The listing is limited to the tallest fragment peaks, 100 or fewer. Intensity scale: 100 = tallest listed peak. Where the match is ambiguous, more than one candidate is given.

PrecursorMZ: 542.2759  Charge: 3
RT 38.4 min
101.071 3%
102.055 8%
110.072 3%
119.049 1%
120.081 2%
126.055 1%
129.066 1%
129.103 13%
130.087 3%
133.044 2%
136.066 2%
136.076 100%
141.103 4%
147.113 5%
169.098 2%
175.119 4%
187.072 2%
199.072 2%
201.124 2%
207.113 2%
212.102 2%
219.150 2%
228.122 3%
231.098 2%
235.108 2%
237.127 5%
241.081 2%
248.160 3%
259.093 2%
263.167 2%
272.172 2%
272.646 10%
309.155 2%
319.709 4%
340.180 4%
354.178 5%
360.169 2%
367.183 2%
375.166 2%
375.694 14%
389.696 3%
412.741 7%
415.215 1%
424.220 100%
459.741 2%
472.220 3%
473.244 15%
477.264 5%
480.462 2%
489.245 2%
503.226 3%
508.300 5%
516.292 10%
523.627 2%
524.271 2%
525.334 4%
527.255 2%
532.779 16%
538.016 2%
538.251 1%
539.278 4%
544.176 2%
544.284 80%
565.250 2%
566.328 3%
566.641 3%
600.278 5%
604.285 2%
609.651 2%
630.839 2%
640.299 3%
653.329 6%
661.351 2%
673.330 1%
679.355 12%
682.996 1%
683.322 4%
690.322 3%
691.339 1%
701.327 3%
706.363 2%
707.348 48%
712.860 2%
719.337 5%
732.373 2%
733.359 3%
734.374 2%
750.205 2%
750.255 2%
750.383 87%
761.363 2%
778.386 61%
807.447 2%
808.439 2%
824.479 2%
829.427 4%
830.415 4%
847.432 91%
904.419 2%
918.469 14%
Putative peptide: RTSQAYAPPNYQTK (prob. 99%)
Mods: none | Share of listed intensity explained: 83% | Bonds covered: 9 of 13 | Order not shown by the fragments: R1-Q4, Y11-Q12
Peak annotations: 424.220 = y7++, 136.076 = imm Y, 847.432 = y7, 750.383 = y6, 544.284 = b5, 778.386 = b7, 707.348 = b6, 473.244 = b4, 918.469 = y8, 375.694 = y6++, 129.103 = y1-H2O, 679.355 = a6, 272.646 = b5++, 516.292 = a5, 653.329 = y5, 354.178 = b6++, 147.113 = y1, 600.278 = PPNYQ internal, 237.127 = b4++, 141.103 = AP-CO internal, 539.278 = y4, 829.427 = y7-H2O, 701.327 = PPNYQT internal, 733.359 = y6-NH3, 389.696 = b7++, 690.322 = b6-NH3, 101.071 = imm Q, 248.160 = y2, 503.226 = PNYQ internal, 130.087 = y1-NH3, 228.122 = b4-H2O++, 472.220 = PPNY internal, 207.113 = AY-CO internal, 732.373 = y6-H2O, 169.098 = AP internal, 235.108 = AY internal, 212.102 = PN internal, 375.166 = PNY internal, 367.183 = y6-NH3++, 527.255 = b5-NH3, 309.155 = PPN internal, 761.363 = b7-NH3, 459.741 = y8++, 415.215 = y7-H2O++

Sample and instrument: Sample details: material: tempeh; extract: SDS lysate, S-Trap tryptic peptides. Digestion protease: trypsin. MS2 spectra: HCD, acquired on Orbitrap Exploris 480.